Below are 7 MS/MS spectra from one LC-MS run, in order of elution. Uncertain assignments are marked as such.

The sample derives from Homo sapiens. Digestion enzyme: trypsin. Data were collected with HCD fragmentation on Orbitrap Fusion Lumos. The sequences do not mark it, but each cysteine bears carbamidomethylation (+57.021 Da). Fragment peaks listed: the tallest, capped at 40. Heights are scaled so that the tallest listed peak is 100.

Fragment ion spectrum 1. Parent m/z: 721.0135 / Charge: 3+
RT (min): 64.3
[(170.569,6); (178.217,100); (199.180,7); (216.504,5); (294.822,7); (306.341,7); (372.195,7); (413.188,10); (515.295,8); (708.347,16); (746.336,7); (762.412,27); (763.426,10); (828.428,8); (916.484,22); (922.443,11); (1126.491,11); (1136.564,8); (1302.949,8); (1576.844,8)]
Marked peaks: 413.188 [b7-H2O^2+] | 708.347 [y12^2+] | 746.336 [b6] | 762.412 [y6] | 922.443 [y7] | 1126.491 [b10]
Top hit: ATDSK[GG]EPPGELCPDVLYR
Match confidence: 0.60
Lower-ranked matches: none of these - 0.40

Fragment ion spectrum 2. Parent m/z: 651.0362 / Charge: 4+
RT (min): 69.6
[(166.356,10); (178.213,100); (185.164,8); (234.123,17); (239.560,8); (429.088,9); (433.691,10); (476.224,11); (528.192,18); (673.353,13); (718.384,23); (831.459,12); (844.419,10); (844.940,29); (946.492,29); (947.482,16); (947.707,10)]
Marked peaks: 718.384 [y5] | 831.459 [y6] | 946.492 [y7]
Top hit: DGSGDSHPDFPEDADIDLK[GG]DVDK
Match confidence: 0.55
Lower-ranked matches: none of these - 0.45

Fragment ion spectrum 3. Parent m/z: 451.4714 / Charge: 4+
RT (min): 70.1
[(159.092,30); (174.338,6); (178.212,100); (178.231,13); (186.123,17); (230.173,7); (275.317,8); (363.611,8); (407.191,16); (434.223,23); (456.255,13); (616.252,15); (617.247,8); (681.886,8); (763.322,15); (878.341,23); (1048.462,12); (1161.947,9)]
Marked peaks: 159.092 [immonium W] | 186.123 [a2] | 456.255 [b3] | 616.252 [y5] | 763.322 [y6] | 878.341 [y7] | 1048.462 [y9]
Top hit: NVK[GG]IWGLDFGDCHK
Match confidence: 0.90
Modified residues: a diglycine remnant of ubiquitin on K3; Monoisotopic mass: 1801.8570 Da; Backbone bonds with an ion: 5 of 13; Protein match: WD repeat-containing protein 3 (WDR3, Q9UNX4)

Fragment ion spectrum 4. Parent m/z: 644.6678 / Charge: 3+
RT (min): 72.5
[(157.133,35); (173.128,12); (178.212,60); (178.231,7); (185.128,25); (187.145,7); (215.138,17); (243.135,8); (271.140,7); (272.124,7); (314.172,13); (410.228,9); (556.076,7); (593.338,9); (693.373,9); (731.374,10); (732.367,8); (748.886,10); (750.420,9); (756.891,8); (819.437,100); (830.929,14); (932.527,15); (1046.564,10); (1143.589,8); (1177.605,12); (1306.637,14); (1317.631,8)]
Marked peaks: 157.133 [a2] | 185.128 [b2] | 215.138 [internal LE-CO] | 243.135 [internal LE] | 314.172 [b3] | 410.228 [y6^2+] | 593.338 [y4] | 819.437 [y6] | 932.527 [y7] | 1046.564 [y8] | 1177.605 [y9] | 1306.637 [y10]
Top hit: ALEIAQEMNIPEK[GG]GFK
Match confidence: 0.95
Modified residues: a diglycine remnant of ubiquitin on K13; Monoisotopic mass: 1930.9822 Da; Backbone bonds with an ion: 8 of 15; Protein match: Pogo transposable element with KRAB domain (POGK, Q9P215)

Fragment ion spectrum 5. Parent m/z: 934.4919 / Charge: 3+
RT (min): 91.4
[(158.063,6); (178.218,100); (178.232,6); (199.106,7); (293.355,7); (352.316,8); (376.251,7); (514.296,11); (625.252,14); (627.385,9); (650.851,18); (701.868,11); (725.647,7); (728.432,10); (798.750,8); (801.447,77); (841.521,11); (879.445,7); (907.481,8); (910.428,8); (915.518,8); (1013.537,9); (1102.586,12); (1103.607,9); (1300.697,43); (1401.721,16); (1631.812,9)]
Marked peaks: 514.296 [internal TLK[GG]G] | 650.851 [y14^2+] | 801.447 [y9] | 907.481 [y18^2+] | 1102.586 [y12] | 1300.697 [y14] | 1401.721 [y15]
Top hit: EESESVLTLK[GG]GLTPTGMLPSGVLSGGK
Match confidence: 0.60
Lower-ranked matches: none of these - 0.40

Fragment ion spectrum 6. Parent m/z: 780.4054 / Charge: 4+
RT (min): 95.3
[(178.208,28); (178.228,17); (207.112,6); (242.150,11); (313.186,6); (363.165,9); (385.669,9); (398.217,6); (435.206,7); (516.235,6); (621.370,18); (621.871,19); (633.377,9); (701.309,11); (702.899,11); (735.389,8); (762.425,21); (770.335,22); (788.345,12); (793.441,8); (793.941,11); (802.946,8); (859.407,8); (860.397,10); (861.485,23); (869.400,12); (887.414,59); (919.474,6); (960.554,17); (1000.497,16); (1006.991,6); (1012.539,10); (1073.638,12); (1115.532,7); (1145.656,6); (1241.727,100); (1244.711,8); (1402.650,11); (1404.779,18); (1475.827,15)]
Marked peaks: 242.150 [internal LQ] | 313.186 [internal LQA] | 363.165 [internal QAY] | 385.669 [b7-H2O^2+] | 435.206 [b8-H2O^2+] | 516.235 [b4] | 621.370 [y10^2+] | 621.871 [y10^2+ 13C] | 633.377 [y4] | 701.309 [b6] | 702.899 [y11^2+] | 762.425 [y5] | 770.335 [b7-H2O] | 788.345 [b7] | 793.441 [y13-H2O^2+] | 793.941 [y13-NH3^2+] | 861.485 [y6] | 869.400 [b8-H2O] | 887.414 [b8] | 960.554 [y7] | 1000.497 [b9] | 1073.638 [y8] | 1115.532 [b10] | 1241.727 [y10] | 1402.650 [b13] | 1404.779 [y11] | 1475.827 [y12]
Top hit: KEEENASVIDSAELQAYPALVVEK[GG]MLK
Match confidence: 0.99
Modified residues: a diglycine remnant of ubiquitin on K24; Monoisotopic mass: 3117.5904 Da; Backbone bonds with an ion: 15 of 26; Protein match: DNA-dependent protein kinase catalytic subunit (PRKDC, P78527)

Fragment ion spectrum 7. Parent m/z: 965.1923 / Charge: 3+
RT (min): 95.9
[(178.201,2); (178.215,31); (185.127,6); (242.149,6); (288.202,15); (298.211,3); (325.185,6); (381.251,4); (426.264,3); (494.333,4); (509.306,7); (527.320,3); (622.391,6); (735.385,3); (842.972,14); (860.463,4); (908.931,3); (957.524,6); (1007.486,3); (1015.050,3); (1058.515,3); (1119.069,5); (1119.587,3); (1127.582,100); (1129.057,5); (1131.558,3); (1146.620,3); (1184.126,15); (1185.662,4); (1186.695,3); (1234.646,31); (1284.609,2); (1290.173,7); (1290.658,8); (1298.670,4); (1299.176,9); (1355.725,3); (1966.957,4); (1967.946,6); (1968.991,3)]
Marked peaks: 185.127 [b2] | 242.149 [internal LQ] | 288.202 [y2] | 298.211 [b3] | 426.264 [b4] | 509.306 [b5-H2O] | 527.320 [b5] | 622.391 [b6-H2O] | 842.972 [y13^2+] | 1119.069 [y18-NH3^2+] | 1127.582 [y18^2+] | 1184.126 [y19^2+] | 1234.646 [y20^2+] | 1290.173 [y21-NH3^2+] | 1298.670 [y21^2+] | 1299.176 [y21^2+ 13C]
Top hit: LALQTIPEDLDLRDDSLLK[GG]NLDIR
Match confidence: 0.90
Modified residues: a diglycine remnant of ubiquitin on K19; Monoisotopic mass: 2892.5557 Da; Backbone bonds with an ion: 7 of 23